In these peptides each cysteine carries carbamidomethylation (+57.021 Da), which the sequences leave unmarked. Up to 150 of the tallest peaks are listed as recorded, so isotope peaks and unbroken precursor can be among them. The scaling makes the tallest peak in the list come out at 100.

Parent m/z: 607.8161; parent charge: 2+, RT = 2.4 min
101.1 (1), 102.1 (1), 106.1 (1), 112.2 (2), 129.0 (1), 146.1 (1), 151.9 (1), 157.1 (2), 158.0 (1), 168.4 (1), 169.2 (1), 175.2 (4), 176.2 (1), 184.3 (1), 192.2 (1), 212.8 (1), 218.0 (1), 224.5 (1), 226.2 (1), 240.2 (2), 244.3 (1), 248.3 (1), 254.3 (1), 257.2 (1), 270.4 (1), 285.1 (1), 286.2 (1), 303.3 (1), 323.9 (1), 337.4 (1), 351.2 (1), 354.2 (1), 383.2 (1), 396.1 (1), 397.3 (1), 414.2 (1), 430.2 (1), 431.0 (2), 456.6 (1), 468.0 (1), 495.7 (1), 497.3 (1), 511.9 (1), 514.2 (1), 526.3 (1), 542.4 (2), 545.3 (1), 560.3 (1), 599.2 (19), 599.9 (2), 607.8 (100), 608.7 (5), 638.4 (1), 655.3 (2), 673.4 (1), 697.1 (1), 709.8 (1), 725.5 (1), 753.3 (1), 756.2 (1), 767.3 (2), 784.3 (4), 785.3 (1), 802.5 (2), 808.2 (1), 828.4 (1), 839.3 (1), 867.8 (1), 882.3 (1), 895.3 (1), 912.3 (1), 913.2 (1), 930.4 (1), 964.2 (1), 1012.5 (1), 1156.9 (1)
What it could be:
1. RQQELEQQR: very high
Molecular formula: C48H83N19O18
Precursor mass error: +1.1 ppm
Share of listed intensity explained: 26%
Cleavages seen: 7 of 8
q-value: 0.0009
Measured neutral mass: 1213.618 Da
What each peak is:
mz,ion
129.0,a1
157.1,y1-H2O
175.2,y1
257.2,a2
303.3,y2
396.1,b3-NH3
414.2,y3-NH3
431.0,y3
542.4,b4
560.3,y4
599.2,precursor-H2O++
638.4,b5-NH3
655.3,b5
673.4,y5
767.3,b6-NH3
784.3,b6
785.3,b6 iso1
802.5,y6
930.4,y7
1012.5,a8

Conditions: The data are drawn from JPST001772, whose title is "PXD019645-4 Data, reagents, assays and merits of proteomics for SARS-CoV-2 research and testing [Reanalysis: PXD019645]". Proteins were cut into peptides with trypsin. MS instrument: Orbitrap Fusion Lumos. Expect fragment mass errors of up to 0.5 m/z.